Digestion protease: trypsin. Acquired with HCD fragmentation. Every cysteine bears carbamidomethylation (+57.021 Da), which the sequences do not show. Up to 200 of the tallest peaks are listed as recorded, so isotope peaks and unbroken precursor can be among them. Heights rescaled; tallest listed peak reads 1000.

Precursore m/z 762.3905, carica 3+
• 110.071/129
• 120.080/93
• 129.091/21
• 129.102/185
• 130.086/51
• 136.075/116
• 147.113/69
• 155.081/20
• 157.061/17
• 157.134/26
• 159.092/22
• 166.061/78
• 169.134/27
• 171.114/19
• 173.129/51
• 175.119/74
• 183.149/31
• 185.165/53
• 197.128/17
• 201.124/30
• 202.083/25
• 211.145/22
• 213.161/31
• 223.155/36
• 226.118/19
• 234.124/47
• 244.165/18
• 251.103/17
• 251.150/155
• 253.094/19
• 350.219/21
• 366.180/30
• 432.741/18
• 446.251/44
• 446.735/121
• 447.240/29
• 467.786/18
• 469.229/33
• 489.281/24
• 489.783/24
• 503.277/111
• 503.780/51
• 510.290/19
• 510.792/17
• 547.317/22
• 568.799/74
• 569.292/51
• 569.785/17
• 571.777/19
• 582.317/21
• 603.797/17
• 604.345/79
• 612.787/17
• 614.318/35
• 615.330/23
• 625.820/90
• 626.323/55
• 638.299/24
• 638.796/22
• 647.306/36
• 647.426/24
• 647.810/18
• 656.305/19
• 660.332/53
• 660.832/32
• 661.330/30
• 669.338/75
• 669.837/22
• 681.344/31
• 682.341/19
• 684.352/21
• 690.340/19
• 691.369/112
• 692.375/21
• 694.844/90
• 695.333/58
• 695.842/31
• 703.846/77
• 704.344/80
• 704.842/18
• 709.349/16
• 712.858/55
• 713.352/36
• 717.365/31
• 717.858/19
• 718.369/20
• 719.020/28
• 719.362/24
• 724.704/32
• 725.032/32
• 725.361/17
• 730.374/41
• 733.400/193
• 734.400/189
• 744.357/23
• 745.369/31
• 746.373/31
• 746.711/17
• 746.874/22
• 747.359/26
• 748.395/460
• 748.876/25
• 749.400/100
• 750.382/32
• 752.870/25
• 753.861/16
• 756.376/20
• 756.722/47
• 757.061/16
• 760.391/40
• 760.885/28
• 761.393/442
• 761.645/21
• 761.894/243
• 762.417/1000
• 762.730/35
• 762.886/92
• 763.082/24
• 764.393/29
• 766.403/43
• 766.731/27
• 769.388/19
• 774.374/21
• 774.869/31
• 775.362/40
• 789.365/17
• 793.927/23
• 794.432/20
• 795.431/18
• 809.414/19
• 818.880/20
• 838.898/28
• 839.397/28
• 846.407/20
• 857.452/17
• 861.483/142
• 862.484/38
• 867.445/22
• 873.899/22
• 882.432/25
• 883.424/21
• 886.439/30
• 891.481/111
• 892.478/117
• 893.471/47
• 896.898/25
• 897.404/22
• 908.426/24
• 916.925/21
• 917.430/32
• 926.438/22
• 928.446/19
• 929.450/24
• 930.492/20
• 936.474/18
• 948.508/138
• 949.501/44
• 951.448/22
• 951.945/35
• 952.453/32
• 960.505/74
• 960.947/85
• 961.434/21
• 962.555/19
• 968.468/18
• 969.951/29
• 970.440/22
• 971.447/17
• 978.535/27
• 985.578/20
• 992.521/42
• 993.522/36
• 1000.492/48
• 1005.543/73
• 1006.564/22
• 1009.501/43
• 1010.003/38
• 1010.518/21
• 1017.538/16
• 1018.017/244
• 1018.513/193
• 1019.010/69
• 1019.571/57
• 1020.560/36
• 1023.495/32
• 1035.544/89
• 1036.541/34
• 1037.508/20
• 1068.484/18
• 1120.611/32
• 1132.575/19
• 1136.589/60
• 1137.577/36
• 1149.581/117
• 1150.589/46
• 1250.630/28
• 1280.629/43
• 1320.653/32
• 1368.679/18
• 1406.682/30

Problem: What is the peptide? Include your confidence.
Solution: IHDLREQLMNSSLGSGTASLR 99%

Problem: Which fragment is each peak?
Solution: 110.071: immonium H; 171.114: int(LG); 173.129: int(SL-CO); 175.119: y(1); 201.124: int(SL); 202.083: int(NS); 223.155: a(2); 251.150: b(2); 253.094: int(HD); 366.180: b(3); 446.735: b(7)²⁺; 447.240: b(7)²⁺+i; 503.277: b(8)²⁺; 503.780: b(8)²⁺+i; 547.317: y(5); 568.799: b(9)²⁺; 604.345: y(6); 625.820: b(10)²⁺; 626.323: b(10)²⁺+i; 660.332: b(11)-H2O²⁺; 660.832: b(11)-H2O²⁺+i; 661.330: b(11)-H2O²⁺+2i; 669.338: b(11)²⁺; 669.837: b(11)²⁺+i; 691.369: y(7); 692.375: y(7)+i; 703.846: b(12)-H2O²⁺; 704.344: b(12)-NH3²⁺; 704.842: b(12)-NH3²⁺+i; 712.858: b(12)²⁺; 724.704: y(20)³⁺; 725.032: y(20)³⁺+i; 725.361: y(20)³⁺+2i; 748.395: y(8); 749.400: y(8)+i; 752.870: y(15)-NH3²⁺; 756.722: precursor-NH3³⁺; 757.061: precursor-NH3³⁺+i; 760.391: b(13)-H2O²⁺; 769.388: b(13)²⁺; 861.483: y(9); 862.484: y(9)+i; 930.492: y(10)-H2O; 948.508: y(10); 960.505: y(18)²⁺; 1005.543: b(8); 1009.501: y(19)-NH3²⁺; 1010.003: y(19)-NH3²⁺+i; 1017.538: y(11)-H2O; 1018.017: y(19)²⁺; 1018.513: y(19)²⁺+i; 1019.010: y(19)²⁺+2i; 1035.544: y(11); 1036.541: y(11)+i; 1132.575: y(12)-NH3; 1136.589: b(9); 1149.581: y(12); 1150.589: y(12)+i; 1250.630: b(10); 1280.629: y(13); 1320.653: b(11)-NH3; 1406.682: b(12)-H2O